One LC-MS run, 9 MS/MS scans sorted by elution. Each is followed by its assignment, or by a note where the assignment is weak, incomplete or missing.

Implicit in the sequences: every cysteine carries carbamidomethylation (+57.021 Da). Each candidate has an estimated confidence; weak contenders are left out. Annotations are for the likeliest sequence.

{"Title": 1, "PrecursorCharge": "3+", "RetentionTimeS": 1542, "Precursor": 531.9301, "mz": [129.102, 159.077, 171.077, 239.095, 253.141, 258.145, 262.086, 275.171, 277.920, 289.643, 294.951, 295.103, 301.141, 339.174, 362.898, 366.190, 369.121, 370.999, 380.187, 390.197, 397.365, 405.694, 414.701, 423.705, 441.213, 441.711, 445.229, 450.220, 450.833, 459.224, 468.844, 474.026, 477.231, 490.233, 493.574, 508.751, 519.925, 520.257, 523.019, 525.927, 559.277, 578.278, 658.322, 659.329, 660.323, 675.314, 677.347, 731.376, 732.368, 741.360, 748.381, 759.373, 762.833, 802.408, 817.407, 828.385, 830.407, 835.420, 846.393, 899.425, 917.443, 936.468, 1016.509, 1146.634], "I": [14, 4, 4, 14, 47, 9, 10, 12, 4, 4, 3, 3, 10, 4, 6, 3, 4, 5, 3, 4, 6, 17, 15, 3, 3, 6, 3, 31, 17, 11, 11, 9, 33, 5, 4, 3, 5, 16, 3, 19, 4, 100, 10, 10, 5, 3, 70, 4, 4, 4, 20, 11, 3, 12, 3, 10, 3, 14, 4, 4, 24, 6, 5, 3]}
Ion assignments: 129.10 (y1-18); 159.08 (SA internal); 258.15 (y2-17); 275.17 (y2); 289.64 (y5^2+); 339.17 (y6^2+); 380.19 (b7^2+); 390.20 (y3); 414.70 (b8-18^2+); 423.71 (b8^2+); 450.22 (b9-18^2+); 459.22 (b9^2+); 477.23 (y4); 490.23 (b4); 508.75 (b10^2+); 525.93 (precursor-18^3+); 559.28 (b11^2+); 578.28 (y5); 658.32 (b6); 659.33 (y6-18); 660.32 (b13^2+); 677.35 (y6); 731.38 (a7); 741.36 (b7-18); 748.38 (y7); 759.37 (b7); 817.41 (y8-18); 828.39 (b8-18); 835.42 (y8); 846.39 (b8); 899.43 (b9-18); 917.44 (b9); 936.47 (y9); 1016.51 (b10)
Proposed peptides:
* MKETPATSAVTSDQK (prob. 98%)

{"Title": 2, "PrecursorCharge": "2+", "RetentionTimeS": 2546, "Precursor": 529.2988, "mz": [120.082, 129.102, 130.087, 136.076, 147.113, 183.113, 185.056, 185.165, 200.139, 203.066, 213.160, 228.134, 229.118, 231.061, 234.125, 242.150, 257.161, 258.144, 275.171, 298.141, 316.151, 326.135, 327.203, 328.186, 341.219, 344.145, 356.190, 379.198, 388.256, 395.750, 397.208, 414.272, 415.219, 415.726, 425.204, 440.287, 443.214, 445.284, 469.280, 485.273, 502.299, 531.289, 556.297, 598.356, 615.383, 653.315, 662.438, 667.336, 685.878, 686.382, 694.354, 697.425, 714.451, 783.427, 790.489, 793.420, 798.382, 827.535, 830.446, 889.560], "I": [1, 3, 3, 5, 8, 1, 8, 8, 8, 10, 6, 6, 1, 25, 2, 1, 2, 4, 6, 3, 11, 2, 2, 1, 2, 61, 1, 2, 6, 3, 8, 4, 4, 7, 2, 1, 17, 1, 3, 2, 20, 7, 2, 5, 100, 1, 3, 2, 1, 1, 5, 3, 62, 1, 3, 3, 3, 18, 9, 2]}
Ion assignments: 129.10 (y1-18); 130.09 (y1-17); 147.11 (y1); 185.17 (LV-28 internal); 200.14 (LN-28 internal); 203.07 (a2); 213.16 (LV internal); 228.13 (LN internal); 229.12 (DL internal); 231.06 (b2); 242.15 (LQ internal); 257.16 (y2-18); 258.14 (y2-17); 275.17 (y2); 316.15 (a3); 326.14 (b3-18); 327.20 (VLN internal); 328.19 (DLV internal); 341.22 (LNL internal); 344.15 (b3); 388.26 (y3); 414.27 (y7^2+); 415.22 (a4); 425.20 (b4-18); 440.29 (LVLN internal); 443.21 (b4); 469.28 (LNLQ internal); 485.27 (y4-17); 502.30 (y4); 556.30 (b5); 598.36 (y5-17); 615.38 (y5); 653.32 (b6-17); 697.43 (y6-17); 714.45 (y6); 783.43 (b7); 827.54 (y7)
Proposed peptides:
* DDLVLNLQK (prob. 99%)

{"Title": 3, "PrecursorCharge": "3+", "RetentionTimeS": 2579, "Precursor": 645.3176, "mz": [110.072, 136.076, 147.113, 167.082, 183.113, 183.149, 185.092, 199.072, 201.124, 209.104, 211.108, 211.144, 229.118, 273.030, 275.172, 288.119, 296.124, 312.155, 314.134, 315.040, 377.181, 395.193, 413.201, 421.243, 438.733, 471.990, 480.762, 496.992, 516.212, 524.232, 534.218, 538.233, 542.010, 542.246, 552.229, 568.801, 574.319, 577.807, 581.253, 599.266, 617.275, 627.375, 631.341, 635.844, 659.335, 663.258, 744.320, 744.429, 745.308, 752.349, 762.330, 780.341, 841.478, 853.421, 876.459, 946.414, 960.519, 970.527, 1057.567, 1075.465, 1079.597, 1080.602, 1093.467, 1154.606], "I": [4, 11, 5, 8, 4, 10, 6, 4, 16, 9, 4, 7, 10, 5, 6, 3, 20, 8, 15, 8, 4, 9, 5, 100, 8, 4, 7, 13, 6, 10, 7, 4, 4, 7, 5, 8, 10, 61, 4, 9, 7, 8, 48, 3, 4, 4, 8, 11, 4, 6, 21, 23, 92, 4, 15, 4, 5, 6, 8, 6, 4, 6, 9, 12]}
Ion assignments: 136.08 (imm Y); 147.11 (y1); 167.08 (PS-18 internal); 183.15 (PL-28 internal); 185.09 (PS internal); 201.12 (a2); 211.11 (b2-18); 211.14 (PL internal); 229.12 (b2); 275.17 (y2); 288.12 (TEG internal); 296.12 (PSE-18 internal); 312.16 (b3-18); 314.13 (PSE internal); 413.20 (b4-18); 421.24 (y8^2+); 542.25 (b5-18); 568.80 (y11-18^2+); 574.32 (y5); 577.81 (y11^2+); 599.27 (b6-18); 617.28 (b6); 631.34 (y6); 659.34 (y12^2+); 744.43 (y7); 752.35 (a7); 762.33 (b7-18); 780.34 (b7); 841.48 (y8); 853.42 (y16^2+); 946.41 (b9-18); 970.53 (y9); 1075.47 (b10-18); 1093.47 (b10); 1154.61 (y11)
Proposed peptides:
* EVTTEGYPSEPLGGLEQK (prob. 99%)

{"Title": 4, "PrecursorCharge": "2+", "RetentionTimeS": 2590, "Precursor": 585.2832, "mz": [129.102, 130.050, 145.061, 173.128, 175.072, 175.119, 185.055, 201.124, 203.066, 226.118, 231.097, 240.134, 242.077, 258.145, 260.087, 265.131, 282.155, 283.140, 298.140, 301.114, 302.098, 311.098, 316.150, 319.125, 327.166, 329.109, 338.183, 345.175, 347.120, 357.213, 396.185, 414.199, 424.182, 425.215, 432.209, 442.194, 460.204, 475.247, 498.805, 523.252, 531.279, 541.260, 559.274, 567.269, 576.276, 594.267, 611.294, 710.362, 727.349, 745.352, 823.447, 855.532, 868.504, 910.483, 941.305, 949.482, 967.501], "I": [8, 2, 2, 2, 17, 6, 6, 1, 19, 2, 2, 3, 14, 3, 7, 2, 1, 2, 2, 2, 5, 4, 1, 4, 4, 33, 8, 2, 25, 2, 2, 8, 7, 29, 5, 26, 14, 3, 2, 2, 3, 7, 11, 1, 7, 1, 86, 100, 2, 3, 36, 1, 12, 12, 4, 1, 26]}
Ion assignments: 145.06 (SG internal); 173.13 (SI-28 internal); 175.07 (a2); 175.12 (y1); 185.06 (b2-18); 201.12 (SI internal); 203.07 (b2); 240.13 (GSI-18 internal); 242.08 (b3-18); 258.15 (GSI internal); 260.09 (b3); 319.13 (a4); 329.11 (b4-18); 338.18 (y2); 345.18 (SGSI internal); 347.12 (b4); 357.21 (GSIV internal); 425.22 (y3); 432.21 (a5); 442.19 (b5-18); 460.20 (b5); 475.25 (y8-18^2+); 531.28 (a6); 541.26 (b6-18); 559.27 (b6); 576.28 (precursor-18^2+); 594.27 (y4-17); 611.29 (y4); 710.36 (y5); 727.35 (b7-18); 745.35 (b7); 823.45 (y6); 910.48 (y7); 949.48 (y8-18); 967.50 (y8)
Proposed peptides:
* DSGSIVWSYR (prob. 99%)

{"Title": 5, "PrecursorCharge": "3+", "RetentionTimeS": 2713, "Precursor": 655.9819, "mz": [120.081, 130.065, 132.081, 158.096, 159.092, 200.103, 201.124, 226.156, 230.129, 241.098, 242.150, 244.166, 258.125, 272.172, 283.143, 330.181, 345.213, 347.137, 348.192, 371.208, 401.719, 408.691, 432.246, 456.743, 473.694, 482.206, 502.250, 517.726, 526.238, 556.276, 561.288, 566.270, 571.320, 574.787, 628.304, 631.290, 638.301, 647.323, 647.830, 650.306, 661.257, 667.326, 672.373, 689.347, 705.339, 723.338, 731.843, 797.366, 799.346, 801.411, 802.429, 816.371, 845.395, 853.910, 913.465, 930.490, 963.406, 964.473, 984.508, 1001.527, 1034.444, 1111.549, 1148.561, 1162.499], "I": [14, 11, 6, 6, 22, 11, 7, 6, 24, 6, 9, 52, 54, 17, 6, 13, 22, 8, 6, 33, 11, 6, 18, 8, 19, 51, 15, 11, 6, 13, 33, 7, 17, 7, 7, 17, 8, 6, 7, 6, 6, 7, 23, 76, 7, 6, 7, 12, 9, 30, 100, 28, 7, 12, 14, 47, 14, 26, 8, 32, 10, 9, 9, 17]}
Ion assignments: 226.16 (y2-18); 244.17 (y2); 345.21 (y3); 347.14 (a3); 432.25 (y4); 561.29 (y5); 650.31 (precursor-17^3+); 667.33 (y12-17^2+)
Proposed peptides:
* EMNLQDAIM(+15.99)TIEESTPK (prob. 65%)
* EM(+15.99)NLQDAIMTIEESTPK (prob. 25%)
The peaks do not settle the modification site.

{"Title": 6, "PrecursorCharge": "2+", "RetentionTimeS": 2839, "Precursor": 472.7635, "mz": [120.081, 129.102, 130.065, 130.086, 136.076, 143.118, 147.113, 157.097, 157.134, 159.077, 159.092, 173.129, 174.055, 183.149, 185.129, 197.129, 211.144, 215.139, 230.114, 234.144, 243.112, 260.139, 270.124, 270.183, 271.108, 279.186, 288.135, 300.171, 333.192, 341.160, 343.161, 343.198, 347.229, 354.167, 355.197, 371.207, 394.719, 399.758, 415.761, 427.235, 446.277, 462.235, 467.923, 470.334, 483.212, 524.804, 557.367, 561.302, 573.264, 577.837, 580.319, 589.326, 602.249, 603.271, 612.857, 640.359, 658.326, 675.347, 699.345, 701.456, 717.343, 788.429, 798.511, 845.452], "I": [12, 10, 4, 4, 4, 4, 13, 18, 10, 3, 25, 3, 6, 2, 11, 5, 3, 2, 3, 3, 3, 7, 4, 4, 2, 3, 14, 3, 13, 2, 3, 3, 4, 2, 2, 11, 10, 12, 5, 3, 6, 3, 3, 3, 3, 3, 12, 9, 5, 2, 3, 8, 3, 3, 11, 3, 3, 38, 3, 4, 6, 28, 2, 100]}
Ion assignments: 129.10 (a2); 130.09 (y1-17); 147.11 (y1); 157.10 (b2); 159.09 (imm W); 270.18 (b3); 300.17 (LW internal); 333.19 (y2); 343.16 (IND internal); 394.72 (y6^2+); 446.28 (y3); 561.30 (y4); 658.33 (y5-17); 675.35 (y5); 788.43 (y6); 845.45 (y7)
Proposed peptides:
* VGINDLWK (prob. 99%)

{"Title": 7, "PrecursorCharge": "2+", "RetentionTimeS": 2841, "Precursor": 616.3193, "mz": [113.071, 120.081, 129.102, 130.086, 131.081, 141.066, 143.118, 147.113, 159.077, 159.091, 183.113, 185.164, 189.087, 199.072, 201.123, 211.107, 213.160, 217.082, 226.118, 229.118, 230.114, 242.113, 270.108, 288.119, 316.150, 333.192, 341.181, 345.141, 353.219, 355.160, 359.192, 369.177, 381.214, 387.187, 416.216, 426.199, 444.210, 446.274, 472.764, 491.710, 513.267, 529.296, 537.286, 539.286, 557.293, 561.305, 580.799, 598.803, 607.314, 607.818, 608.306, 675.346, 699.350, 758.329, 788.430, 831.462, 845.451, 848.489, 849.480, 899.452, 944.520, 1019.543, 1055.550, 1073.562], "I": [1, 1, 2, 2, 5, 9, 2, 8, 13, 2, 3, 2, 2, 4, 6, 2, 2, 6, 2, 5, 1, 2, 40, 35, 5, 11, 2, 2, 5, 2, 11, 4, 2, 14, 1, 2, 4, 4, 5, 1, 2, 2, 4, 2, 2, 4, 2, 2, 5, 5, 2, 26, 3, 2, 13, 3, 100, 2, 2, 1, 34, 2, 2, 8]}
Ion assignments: 129.10 (y1-18); 130.09 (y1-17); 131.08 (a2); 141.07 (b2-18); 147.11 (y1); 159.08 (b2); 159.09 (imm W); 189.09 (SE-28 internal); 199.07 (SE-18 internal); 201.12 (EV-28 internal); 211.11 (EV-18 internal); 217.08 (SE internal); 229.12 (EV internal); 270.11 (b3-18); 288.12 (b3); 316.15 (SEV internal); 333.19 (y2); 359.19 (a4); 369.18 (b4-18); 387.19 (b4); 416.22 (a5); 426.20 (b5-18); 444.21 (b5); 446.27 (y3); 472.76 (y8^2+); 529.30 (a6); 537.29 (y9^2+); 539.29 (b6-18); 557.29 (b6); 561.31 (y4); 580.80 (y10^2+); 607.31 (precursor-18^2+); 607.82 (precursor-18^2+ isotope); 675.35 (y5); 788.43 (y6); 845.45 (y7); 899.45 (b9); 944.52 (y8); 1055.55 (y9-18); 1073.56 (y9)
Proposed peptides:
* ASEVGINDLWK (prob. 99%)

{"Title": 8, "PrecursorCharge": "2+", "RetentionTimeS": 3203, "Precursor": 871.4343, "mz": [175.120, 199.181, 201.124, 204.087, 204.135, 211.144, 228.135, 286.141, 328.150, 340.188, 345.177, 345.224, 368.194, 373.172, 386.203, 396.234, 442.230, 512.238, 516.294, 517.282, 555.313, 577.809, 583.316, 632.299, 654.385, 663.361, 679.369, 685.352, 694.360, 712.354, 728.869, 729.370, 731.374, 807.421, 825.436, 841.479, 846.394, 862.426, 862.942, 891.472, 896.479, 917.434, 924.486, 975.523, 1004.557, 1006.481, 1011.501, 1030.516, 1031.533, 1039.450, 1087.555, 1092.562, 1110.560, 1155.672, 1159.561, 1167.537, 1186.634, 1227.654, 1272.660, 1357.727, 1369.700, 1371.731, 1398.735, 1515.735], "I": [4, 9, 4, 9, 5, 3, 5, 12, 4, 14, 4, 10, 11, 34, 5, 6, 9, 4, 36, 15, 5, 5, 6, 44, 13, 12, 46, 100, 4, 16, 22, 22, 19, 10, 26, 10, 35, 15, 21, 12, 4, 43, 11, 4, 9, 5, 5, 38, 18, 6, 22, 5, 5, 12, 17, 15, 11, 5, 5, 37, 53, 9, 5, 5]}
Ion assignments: 175.12 (y1); 201.12 (LS internal); 211.14 (PL internal); 286.14 (b3); 340.19 (PLE internal); 345.18 (a4); 345.22 (y3); 373.17 (b4); 517.28 (y5); 555.31 (a6); 583.32 (b6); 632.30 (y6); 685.35 (y13^2+); 712.35 (b7); 728.87 (y14^2+); 729.37 (y14^2+ isotope); 731.37 (y7); 807.42 (b8-18); 825.44 (b8); 846.39 (y8); 862.43 (precursor-18^2+); 896.48 (b9); 917.43 (y9); 1011.50 (b10); 1030.52 (y10); 1092.56 (b11-18); 1110.56 (b11); 1159.56 (y11); 1272.66 (y12); 1369.70 (y13)
Proposed peptides:
* GDLSPLELADVN(+0.98)GDGLR (prob. 99%)

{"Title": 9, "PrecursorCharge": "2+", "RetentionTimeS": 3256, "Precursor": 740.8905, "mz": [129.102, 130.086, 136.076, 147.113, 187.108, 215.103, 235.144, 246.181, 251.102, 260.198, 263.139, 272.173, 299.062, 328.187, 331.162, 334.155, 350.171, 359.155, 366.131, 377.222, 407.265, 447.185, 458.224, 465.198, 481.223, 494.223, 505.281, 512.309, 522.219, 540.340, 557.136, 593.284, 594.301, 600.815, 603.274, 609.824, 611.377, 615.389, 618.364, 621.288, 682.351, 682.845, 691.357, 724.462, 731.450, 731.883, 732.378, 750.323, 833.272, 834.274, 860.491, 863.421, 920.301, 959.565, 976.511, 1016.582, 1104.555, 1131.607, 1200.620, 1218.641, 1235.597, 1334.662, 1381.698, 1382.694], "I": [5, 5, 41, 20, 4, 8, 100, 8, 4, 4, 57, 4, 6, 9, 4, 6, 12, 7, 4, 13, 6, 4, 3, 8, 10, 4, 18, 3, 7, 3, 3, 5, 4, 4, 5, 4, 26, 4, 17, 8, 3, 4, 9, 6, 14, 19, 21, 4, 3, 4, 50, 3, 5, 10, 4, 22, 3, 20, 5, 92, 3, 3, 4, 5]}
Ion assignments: 129.10 (y1-18); 130.09 (y1-17); 136.08 (imm Y); 147.11 (y1); 235.14 (a2); 246.18 (y2); 251.10 (YS internal); 263.14 (b2); 350.17 (b3); 359.16 (SDGV internal); 366.13 (YSD internal); 377.22 (y3); 447.19 (b4-18); 465.20 (b4); 494.22 (a5); 505.28 (y4); 522.22 (b5); 600.82 (y11-18^2+); 603.27 (b6-18); 609.82 (y11^2+); 618.36 (y5); 621.29 (b6); 682.35 (y12-18^2+); 682.85 (y12-17^2+); 691.36 (y12^2+); 731.45 (y6); 731.88 (precursor-18^2+); 732.38 (precursor-17^2+); 750.32 (b7); 860.49 (y7); 863.42 (b8); 959.57 (y8); 1016.58 (y9); 1104.56 (b10); 1131.61 (y10); 1200.62 (y11-18); 1218.64 (y11); 1235.60 (b11); 1334.66 (b12); 1381.70 (y12); 1382.69 (y12 isotope)
Proposed peptides:
* VYSDGVELLQMVK (prob. 99%)

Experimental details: Source organism: Homo sapiens. Note that fragmentation was by HCD.